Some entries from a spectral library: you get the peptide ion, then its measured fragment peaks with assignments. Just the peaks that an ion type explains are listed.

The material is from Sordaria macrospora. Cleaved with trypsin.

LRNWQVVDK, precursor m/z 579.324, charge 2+
BEGIN PEAKS
[84.045, 4] (Imm-Q-NH3)
[84.081, 35] (Imm-K-NH3)
[86.097, 19] (Imm-L/I)
[101.071, 5] (Imm-Q)
[129.102, 49] (y1-H2O)
[130.086, 39] (y1-NH3)
[147.113, 74] (y1)
[215.102, 2] (int. VD)
[244.129, 16] (y2-H2O)
[245.113, 7] (y2-NH3)
[253.166, 9] (b2-NH3)
[262.140, 99] (y2)
[270.193, 7] (b2)
[343.201, 2] (y3-H2O)
[349.690, 29] (b5++)
[361.207, 37] (y3)
[384.235, 3] (b3)
[390.709, 3] (b6-NH3++)
[399.225, 7] (b6++)
[460.275, 14] (y4)
[522.781, 2] (y8++)
[528.258, 2] (int. NWQV)
[670.380, 9] (a5)
[681.351, 2] (b5-NH3)
[698.371, 77] (b5)
[769.446, 62] (a6)
[780.419, 5] (b6-NH3)
[797.441, 100] (b6)
[868.515, 48] (a7)
[888.455, 9] (y7)
[896.510, 75] (b7)
[1011.537, 80] (b8)
END PEAKS
Conf.: 99%

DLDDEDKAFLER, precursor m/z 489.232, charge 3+
BEGIN PEAKS
[102.054, 3] (Imm-E)
[120.081, 7] (Imm-F)
[175.119, 13] (y1)
[201.123, 100] (a2)
[203.065, 4] (int. DD-CO)
[217.082, 2] (int. DE-CO)
[229.118, 10] (b2)
[231.061, 9] (int. DD)
[244.129, 4] (int. DK)
[245.076, 3] (int. DE)
[287.135, 1] (y2-NH3)
[304.161, 7] (y2)
[342.092, 2] (int. DDE-H2O)
[360.103, 4] (int. DDE)
[382.226, 5] (y6++)
[417.245, 13] (y3)
[439.739, 6] (y7++)
[475.131, 3] (int. DDED)
[495.255, 9] (y8-H2O++)
[504.257, 6] (y8++)
[561.775, 18] (y9++)
[564.313, 32] (y4)
[610.284, 6] (y10-H2O++)
[610.775, 5] (y10-NH3++)
[619.288, 48] (y10++)
[635.350, 46] (y5)
[763.445, 17] (y6)
[878.473, 16] (y7)
END PEAKS
Conf.: 99%

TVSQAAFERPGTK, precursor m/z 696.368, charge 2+
BEGIN PEAKS
[101.070, 8] (Imm-Q)
[130.086, 1] (y1-NH3)
[147.113, 5] (y1)
[173.128, 100] (a2)
[198.087, 2] (int. SQ-H2O)
[201.123, 43] (b2)
[216.098, 31] (int. SQ)
[248.161, 1] (y2)
[270.145, 2] (b3-H2O)
[287.136, 21] (int. SQA)
[287.170, 2] (y3-H2O)
[288.156, 7] (b3)
[305.182, 5] (y3)
[358.172, 3] (int. SQAA)
[384.226, 1] (y4-H2O)
[398.201, 6] (b4-H2O)
[402.233, 20] (y4)
[416.211, 2] (b4)
[433.219, 2] (int. FER)
[469.239, 6] (b5-H2O)
[487.246, 6] (b5)
[504.254, 2] (int. AFER)
[540.276, 3] (b6-H2O)
[541.311, 1] (y5-NH3)
[544.278, 3] (b10++)
[558.339, 18] (y5)
[596.309, 19] (y11++)
[687.378, 27] (y6)
[817.414, 2] (y7-NH3)
[834.445, 61] (y7)
[887.470, 2] (y8-H2O)
[905.482, 95] (y8)
[958.505, 4] (y9-H2O)
[976.521, 95] (y9)
[990.500, 13] (b9)
[1087.548, 6] (b10)
[1104.583, 18] (y10)
[1173.605, 2] (y11-H2O)
[1174.590, 6] (y11-NH3)
[1191.610, 87] (y11)
END PEAKS
Conf.: 99%

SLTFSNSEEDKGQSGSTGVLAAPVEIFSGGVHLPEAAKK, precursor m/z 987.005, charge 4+
BEGIN PEAKS
[275.207, 2] (y2)
[284.160, 9] (b3-H2O)
[302.171, 10] (b3)
[326.171, 8] (int. PVE)
[417.281, 3] (y4)
[431.229, 6] (b4-H2O)
[439.254, 4] (int. PVEI)
[643.377, 26] (y6)
[756.457, 5] (y7)
[791.931, 4] (y15++)
[893.520, 7] (y8)
[925.514, 3] (y18++)
[1049.616, 3] (y10)
[1095.625, 10] (y22++)
[1106.635, 11] (y11)
[1146.133, 3] (y23++)
[1166.261, 2] (y35+++)
[1193.664, 18] (y12)
[1261.664, 2] (y26++)
[1340.734, 24] (y13)
[1423.640, 5] (b13)
[1453.820, 11] (y14)
[1510.646, 2] (b14)
[1582.864, 3] (y15)
[1760.948, 4] (y17-H2O)
[1778.991, 100] (y17)
[1794.762, 8] (b18-H2O)
[1812.800, 3] (b18)
[1850.020, 40] (y18)
[1893.819, 5] (b19-H2O)
[1921.051, 55] (y19)
[2034.135, 56] (y20)
[2133.202, 9] (y21)
[3295.660, 8] (y33)
[3391.663, 4] (y34-H2O)
[3744.828, 10] (y37)
END PEAKS
Conf.: 99%

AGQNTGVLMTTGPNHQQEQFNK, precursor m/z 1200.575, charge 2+
BEGIN PEAKS
[216.098, 15] (int. NT)
[243.109, 8] (int. QN)
[257.125, 7] (b3)
[261.156, 29] (y2)
[372.189, 12] (int. NTGV)
[408.223, 28] (y3)
[472.216, 13] (b5)
[512.215, 9] (b6-NH3)
[529.238, 9] (b6)
[536.283, 30] (y4)
[610.297, 20] (b7-H2O)
[611.281, 71] (b7-NH3)
[628.306, 20] (b7)
[665.324, 22] (y5)
[723.377, 16] (b8-H2O)
[724.361, 35] (b8-NH3)
[741.396, 9] (b8)
[793.382, 26] (y6)
[855.410, 20] (b9-NH3)
[904.422, 14] (y7-NH3)
[921.443, 31] (y7)
[964.967, 8] (y17++)
[1057.497, 9] (b11-NH3)
[1252.572, 9] (y10-NH3)
[1269.604, 72] (y10)
[1309.594, 22] (y11-NH3)
[1326.617, 100] (y11)
[1410.639, 11] (y12-NH3)
[1427.663, 84] (y12)
[1511.705, 22] (y13-NH3)
[1528.715, 100] (y13)
[1642.737, 19] (y14-NH3)
[1659.755, 70] (y14)
[1755.823, 22] (y15-NH3)
[1772.858, 39] (y15)
[1864.882, 22] (b18)
[1871.907, 10] (y16)
[1928.923, 50] (y17)
[1992.919, 9] (b19)
END PEAKS
Conf.: 99%

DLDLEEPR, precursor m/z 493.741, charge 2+
BEGIN PEAKS
[70.066, 17] (Imm-P)
[84.045, 3] (Imm-E-H2O)
[86.097, 73] (Imm-L/I)
[88.040, 4] (a1)
[102.055, 4] (Imm-E)
[112.087, 1] (Imm-R-NH3)
[175.119, 15] (y1)
[201.123, 100] (a2)
[215.139, 14] (int. LE-CO)
[229.118, 23] (b2)
[243.134, 5] (int. LE)
[255.144, 7] (y2-NH3)
[272.171, 32] (y2)
[344.143, 14] (b3)
[401.214, 9] (y3)
[530.256, 21] (y4)
[643.341, 24] (y5)
[758.366, 46] (y6)
END PEAKS
Conf.: 90%